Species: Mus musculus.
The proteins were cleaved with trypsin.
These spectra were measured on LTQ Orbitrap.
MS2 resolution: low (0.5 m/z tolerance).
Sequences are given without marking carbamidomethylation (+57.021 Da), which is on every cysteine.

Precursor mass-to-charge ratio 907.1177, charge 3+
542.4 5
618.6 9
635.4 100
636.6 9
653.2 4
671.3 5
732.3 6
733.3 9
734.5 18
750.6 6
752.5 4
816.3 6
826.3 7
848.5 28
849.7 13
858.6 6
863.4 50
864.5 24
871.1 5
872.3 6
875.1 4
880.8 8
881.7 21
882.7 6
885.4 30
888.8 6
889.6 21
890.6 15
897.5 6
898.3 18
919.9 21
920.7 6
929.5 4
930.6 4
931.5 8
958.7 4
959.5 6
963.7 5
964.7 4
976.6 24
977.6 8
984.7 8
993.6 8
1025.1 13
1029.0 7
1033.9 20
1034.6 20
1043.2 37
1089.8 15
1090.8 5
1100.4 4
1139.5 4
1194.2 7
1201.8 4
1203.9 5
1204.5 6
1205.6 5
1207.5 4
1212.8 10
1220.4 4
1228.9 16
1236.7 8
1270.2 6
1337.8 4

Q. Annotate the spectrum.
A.
  635.4 y5
  734.5 y6 +V
  848.5 y7 +N
  976.6 y8 +Q
  1089.8 y9 +I
  1236.7 y10 +F
  1337.8 y11 +T
  919.9 y15(2+)
  1025.1 y17(2+) +PI
  1228.9 y20(2+) +PYF
  671.3 b5
  881.7 b7 +PI
  993.6 b16(2+)
  1043.2 b17(2+) +V
  1212.8 b20(2+) +PLE
  1270.2 b21(2+) +D
  984.7 b16-18(2+)
  636.6 y5 M+1
  849.7 y7 M+1
  882.7 b7 M+1
  977.6 y8 M+1
  1090.8 y9 M+1

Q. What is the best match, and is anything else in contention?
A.
#1 EK(+6)PYFPIPEDCTFIQNVPLEDR(+6) (prob. 0.99)